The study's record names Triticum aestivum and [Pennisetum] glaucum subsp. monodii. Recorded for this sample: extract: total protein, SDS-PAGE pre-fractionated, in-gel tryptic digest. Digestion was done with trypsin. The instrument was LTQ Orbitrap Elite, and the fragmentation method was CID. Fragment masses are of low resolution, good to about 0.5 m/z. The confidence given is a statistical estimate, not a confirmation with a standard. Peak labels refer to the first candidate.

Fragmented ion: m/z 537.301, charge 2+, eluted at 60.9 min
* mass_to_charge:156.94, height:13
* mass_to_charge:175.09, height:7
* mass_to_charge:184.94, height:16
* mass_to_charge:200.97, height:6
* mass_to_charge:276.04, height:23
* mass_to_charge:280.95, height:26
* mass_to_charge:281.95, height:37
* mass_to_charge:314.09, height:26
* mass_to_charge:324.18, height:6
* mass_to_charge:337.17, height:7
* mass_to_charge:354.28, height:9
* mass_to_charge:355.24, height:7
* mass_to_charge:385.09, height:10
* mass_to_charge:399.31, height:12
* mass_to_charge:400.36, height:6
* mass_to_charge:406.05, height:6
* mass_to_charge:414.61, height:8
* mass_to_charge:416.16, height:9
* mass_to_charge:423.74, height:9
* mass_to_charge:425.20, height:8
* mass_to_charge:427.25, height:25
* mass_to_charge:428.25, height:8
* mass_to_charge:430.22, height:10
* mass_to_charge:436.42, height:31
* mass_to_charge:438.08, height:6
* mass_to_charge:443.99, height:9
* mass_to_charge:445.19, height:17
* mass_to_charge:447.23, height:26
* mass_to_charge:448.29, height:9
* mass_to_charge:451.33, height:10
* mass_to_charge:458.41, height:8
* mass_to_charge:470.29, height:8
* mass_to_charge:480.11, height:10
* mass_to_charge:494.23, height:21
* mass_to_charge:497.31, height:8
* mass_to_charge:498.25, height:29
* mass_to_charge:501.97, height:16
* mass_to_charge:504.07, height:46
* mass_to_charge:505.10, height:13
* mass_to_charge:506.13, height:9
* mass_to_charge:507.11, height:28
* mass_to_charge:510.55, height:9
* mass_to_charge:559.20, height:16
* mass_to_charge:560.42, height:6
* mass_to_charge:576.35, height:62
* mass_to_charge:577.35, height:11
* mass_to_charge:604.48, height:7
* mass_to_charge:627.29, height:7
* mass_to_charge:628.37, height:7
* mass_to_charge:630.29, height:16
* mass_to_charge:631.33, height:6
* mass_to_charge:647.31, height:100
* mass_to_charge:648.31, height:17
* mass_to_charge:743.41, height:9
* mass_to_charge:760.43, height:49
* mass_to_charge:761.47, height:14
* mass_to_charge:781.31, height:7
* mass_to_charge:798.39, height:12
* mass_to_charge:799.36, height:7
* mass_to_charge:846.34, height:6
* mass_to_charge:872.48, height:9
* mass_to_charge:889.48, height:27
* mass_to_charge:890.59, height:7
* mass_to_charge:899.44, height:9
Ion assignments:
- y5, 647.31
- y4, 576.35
- y6, 760.43
- y7-H2O++, 436.42
- b5, 498.25
- y7, 889.48
- y3, 447.23
- b3, 314.09
- b4, 427.25
- y2, 276.04
- y5 isotope, 648.31
- y7++, 445.19
- y5-NH3, 630.29
- y8++, 501.97
- y6 isotope, 761.47
- b7, 798.39
- y4 isotope, 577.35
- y3-NH3, 430.22
- b8, 899.44
- y3 isotope, 448.29
- y6-NH3, 743.41
- a5, 470.29
- b4 isotope, 428.25
- y7 isotope, 890.59
- b7 isotope, 799.36
- b6, 627.29
- y1, 175.09
- b7-NH3, 781.31
- y5++, 324.18
- y5-NH3 isotope, 631.33
Sequence: ALEIAEK[Carbamyl]TR [probable]
Molecular formula: C45H80N14O16 | Intensity explained: 59% | Bonds covered: 8 of 8 | From protein: phosphoglycerate mutase (2,3-diphosphoglycerate-independent) (LOC123071196, A0A9R1JVQ3) | Neutral mass: 1072.587 Da